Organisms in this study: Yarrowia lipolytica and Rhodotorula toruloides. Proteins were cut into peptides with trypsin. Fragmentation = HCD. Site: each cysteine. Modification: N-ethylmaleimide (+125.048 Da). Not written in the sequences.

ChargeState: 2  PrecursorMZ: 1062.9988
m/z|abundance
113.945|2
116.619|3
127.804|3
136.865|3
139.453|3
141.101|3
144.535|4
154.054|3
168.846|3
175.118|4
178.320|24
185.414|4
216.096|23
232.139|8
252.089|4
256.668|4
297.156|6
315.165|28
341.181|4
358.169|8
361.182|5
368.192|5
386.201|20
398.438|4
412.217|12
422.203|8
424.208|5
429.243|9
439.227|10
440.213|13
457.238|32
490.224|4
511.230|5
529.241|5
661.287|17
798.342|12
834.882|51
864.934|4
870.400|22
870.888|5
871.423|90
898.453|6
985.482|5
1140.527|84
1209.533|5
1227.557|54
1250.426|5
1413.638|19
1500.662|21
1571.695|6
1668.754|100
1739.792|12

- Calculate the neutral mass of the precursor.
  Using (m/z − 1.00728) × 2, the mass is 2123.983 Da.

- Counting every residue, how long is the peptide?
  The peptide has 21 residues.

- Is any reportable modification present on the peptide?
  Modifications to report: none.

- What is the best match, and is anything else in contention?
  TNVAAPASWSPGDPIGNEEGR
Confidence: 0.99

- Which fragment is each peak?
  175.12 is y1, 216.10 is b2, 232.14 is y2, 297.16 is b3-H2O, 315.17 is b3, 361.18 is y3, 368.19 is b4-H2O, 386.20 is b4, 429.24 is a5, 439.23 is b5-H2O, 440.21 is b5-NH3, 457.24 is b5, 490.22 is y4, 529.24 is internal-PASWS, 661.29 is y6, 834.88 is y16++, 870.40 is y17++, 871.42 is y8, 1140.53 is y11, 1227.56 is y12, 1413.64 is y13, 1500.66 is y14, 1571.70 is y15, 1668.75 is y16, 1739.79 is y17

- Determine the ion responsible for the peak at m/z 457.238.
  m/z 457.238 represents b5, namely the first 5 residues (TNVAA), charge 1+.

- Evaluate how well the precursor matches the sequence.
  Since the calculated m/z is 1063.0009, the error works out to -2.0 ppm.

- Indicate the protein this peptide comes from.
  CN hydrolase domain-containing protein (FGENESH: predicted gene_6.313, A0A0K3CG80, Rhodotorula toruloides), residues 297 to 317 (shared; other genes: 2).